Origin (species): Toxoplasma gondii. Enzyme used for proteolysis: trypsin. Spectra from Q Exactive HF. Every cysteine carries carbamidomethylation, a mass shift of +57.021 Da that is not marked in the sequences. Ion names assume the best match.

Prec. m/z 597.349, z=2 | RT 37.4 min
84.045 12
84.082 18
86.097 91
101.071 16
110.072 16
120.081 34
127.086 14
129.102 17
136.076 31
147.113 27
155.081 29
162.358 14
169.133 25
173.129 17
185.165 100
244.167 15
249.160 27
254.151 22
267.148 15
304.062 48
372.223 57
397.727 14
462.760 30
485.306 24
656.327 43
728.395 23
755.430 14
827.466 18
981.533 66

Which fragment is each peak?
immonium Q-NH3 = 84.045; immonium K-NH3 = 84.082; immonium L/I = 86.097; immonium Q = 101.071; internal GP-CO = 127.086; y1-H2O = 129.102; y1 = 147.113; internal GP = 155.081; a2 = 185.165; internal VGP = 254.151; y3 = 372.223; y8²⁺ = 462.760; y4 = 485.306; y6 = 728.395; y7 = 827.466; y9 = 981.533

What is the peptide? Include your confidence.
  LVGPVQDLPQK, probability 99%

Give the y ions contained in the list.
y1, y3, y4, y6, y7, y8 and y9.

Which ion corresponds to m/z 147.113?
The identity of the m/z 147.113 peak is y1: the last residue (K), charge 1+.